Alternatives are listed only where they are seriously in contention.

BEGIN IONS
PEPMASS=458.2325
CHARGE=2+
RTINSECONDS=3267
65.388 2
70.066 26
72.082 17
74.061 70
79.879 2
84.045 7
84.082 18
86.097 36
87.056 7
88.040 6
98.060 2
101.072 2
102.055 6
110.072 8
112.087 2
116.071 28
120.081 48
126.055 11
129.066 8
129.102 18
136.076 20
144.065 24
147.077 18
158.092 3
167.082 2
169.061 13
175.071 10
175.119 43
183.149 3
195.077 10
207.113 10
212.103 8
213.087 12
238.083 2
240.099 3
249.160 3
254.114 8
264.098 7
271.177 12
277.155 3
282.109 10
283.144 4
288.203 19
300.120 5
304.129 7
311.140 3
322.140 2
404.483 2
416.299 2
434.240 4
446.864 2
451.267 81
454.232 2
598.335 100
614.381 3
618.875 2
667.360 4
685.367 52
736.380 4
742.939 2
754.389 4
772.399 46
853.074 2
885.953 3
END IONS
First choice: [Acetyl]-TSSFYLR
Match probability: 0.99
Modifications: acetylation on the N-terminus; Precursor mass error: +0.7 ppm; Precursor neutral mass: 914.450 Da
Annotated peaks:
598.335: y_4
451.267: y_3
74.061: imm(T)
685.367: y_5
120.081: imm(F)
772.399: y_6
175.119: y_1
86.097: imm(L/I)
116.071: a_1
144.065: b_1
136.076: imm(Y)
288.203: y_2
147.077: int(SS-CO)
213.087: b_2-H2O
271.177: y_2-NH3
175.071: int(SS)
304.129: int(SSF-H2O)
300.120: b_3-H2O
667.360: y_5-H2O
434.240: y_3-NH3
754.389: y_6-H2O
283.144: int(FY-CO)
158.092: y_1-NH3
311.140: int(FY)
249.160: int(YL-CO)
277.155: int(YL)
112.087: imm(R-NH3)
322.140: int(SSF)

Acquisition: This sample is of Schistosoma mansoni origin. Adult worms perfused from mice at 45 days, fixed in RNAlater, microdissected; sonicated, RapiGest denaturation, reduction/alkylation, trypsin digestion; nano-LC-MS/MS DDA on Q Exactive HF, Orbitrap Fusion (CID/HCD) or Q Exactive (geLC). Protease used: trypsin.